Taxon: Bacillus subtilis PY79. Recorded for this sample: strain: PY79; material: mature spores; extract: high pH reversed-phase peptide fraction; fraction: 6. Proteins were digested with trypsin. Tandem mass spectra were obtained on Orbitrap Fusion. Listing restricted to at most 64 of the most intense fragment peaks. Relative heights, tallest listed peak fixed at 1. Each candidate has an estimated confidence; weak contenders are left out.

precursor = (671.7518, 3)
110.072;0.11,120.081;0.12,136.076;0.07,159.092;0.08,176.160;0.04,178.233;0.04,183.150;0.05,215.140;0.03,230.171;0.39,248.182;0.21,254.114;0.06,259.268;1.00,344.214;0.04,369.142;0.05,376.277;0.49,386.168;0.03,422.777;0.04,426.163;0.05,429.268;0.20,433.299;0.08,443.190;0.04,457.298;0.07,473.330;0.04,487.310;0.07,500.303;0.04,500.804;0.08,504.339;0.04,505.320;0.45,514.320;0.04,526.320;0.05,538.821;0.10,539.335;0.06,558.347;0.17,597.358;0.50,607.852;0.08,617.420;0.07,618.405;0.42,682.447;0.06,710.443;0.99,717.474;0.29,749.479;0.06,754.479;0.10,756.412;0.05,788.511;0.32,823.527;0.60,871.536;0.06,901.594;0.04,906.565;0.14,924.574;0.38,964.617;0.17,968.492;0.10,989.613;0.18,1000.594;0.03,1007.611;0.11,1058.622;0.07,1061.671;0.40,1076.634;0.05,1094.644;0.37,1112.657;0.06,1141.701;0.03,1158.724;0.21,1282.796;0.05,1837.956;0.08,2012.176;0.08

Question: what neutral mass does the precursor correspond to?
2012.234 Da = 3 × (m/z − 1.00728).

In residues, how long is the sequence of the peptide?
15 residues long.

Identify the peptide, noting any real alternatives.
[TMT6plex]-AQPALLTTSIAVLEK[TMT6plex]
How sure: 99%

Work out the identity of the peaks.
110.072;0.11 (unknown),120.081;0.12 (unknown),136.076;0.07 (unknown),159.092;0.08 (unknown),176.160;0.04 (unknown),178.233;0.04 (unknown),183.150;0.05 (unknown),215.140;0.03 (int. LT),230.171;0.39 (whole tag),248.182;0.21 (unknown),254.114;0.06 (unknown),259.268;1.00 (unknown),344.214;0.04 (unknown),369.142;0.05 (unknown),376.277;0.49 (y1),386.168;0.03 (unknown),422.777;0.04 (unknown),426.163;0.05 (unknown),429.268;0.20 (b2),433.299;0.08 (unknown),443.190;0.04 (unknown),457.298;0.07 (unknown),473.330;0.04 (unknown),487.310;0.07 (y2-18),500.303;0.04 (unknown),500.804;0.08 (unknown),504.339;0.04 (unknown),505.320;0.45 (y2),514.320;0.04 (unknown),526.320;0.05 (b3),538.821;0.10 (unknown),539.335;0.06 (unknown),558.347;0.17 (unknown),597.358;0.50 (b4),607.852;0.08 (unknown),617.420;0.07 (unknown),618.405;0.42 (y3),682.447;0.06 (a5),710.443;0.99 (b5),717.474;0.29 (y4),749.479;0.06 (unknown),754.479;0.10 (unknown),756.412;0.05 (unknown),788.511;0.32 (y5),823.527;0.60 (b6),871.536;0.06 (unknown),901.594;0.04 (y6),906.565;0.14 (b7-18),924.574;0.38 (b7),964.617;0.17 (unknown),968.492;0.10 (unknown),989.613;0.18 (unknown),1000.594;0.03 (unknown),1007.611;0.11 (b8-18),1058.622;0.07 (unknown),1061.671;0.40 (unknown),1076.634;0.05 (unknown),1094.644;0.37 (b9-18),1112.657;0.06 (b9),1141.701;0.03 (unknown),1158.724;0.21 (unknown),1282.796;0.05 (unknown),1837.956;0.08 (unknown),2012.176;0.08 (unknown)

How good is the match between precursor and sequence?
We calculate m/z 671.7502, so the error is +2.4 ppm.

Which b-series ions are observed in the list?
b2, b3, b4, b5, b6, b7 and b9.